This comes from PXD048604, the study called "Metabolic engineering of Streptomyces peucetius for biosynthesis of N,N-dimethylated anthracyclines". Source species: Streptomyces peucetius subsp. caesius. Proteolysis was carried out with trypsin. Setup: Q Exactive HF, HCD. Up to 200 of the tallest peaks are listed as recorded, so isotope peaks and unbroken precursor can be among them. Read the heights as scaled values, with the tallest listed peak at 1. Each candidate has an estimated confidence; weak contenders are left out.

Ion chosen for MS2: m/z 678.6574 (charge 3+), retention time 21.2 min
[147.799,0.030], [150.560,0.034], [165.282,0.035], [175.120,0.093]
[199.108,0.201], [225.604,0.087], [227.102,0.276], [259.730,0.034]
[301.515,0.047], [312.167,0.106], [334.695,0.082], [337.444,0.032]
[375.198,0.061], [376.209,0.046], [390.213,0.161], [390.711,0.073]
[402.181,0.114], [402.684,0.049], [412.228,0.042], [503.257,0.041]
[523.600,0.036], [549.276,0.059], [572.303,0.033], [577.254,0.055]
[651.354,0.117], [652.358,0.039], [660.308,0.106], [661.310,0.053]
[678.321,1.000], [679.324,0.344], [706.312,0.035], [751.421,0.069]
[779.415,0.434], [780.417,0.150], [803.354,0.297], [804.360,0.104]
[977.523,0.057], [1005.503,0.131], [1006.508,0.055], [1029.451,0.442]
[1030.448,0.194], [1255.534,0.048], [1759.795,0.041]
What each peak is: {"175.120": "y1+", "375.198": "y3+", "577.254": "y5+", "706.312": "y6+", "803.354": "y7+", "402.181": "y7++", "1029.451": "y9+", "1255.534": "y11+", "412.228": "b4+", "651.354": "b7+", "779.415": "b8+", "390.213": "b8++", "1005.503": "b10+", "503.257": "b10++", "751.421": "a8+", "199.108": "internal PE-CO", "227.102": "internal PE", "390.711": "b8++ 13C", "402.684": "y7++ 13C", "652.358": "b7+ 13C", "780.417": "b8+ 13C", "804.360": "y7+ 13C", "1006.508": "b10+ 13C", "1030.448": "y9+ 13C"}
ID: PSARPAAQPEPEPESDAER
Match probability: 99%
Alternatives: nothing close
Monoisotopic mass: 2032.9450 Da
Cleavages seen: 9 of 18
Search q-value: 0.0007
Order not shown by the fragments: P1-R4, P5-A7, P9-E10, P11-E12, S15-D16, A17-E18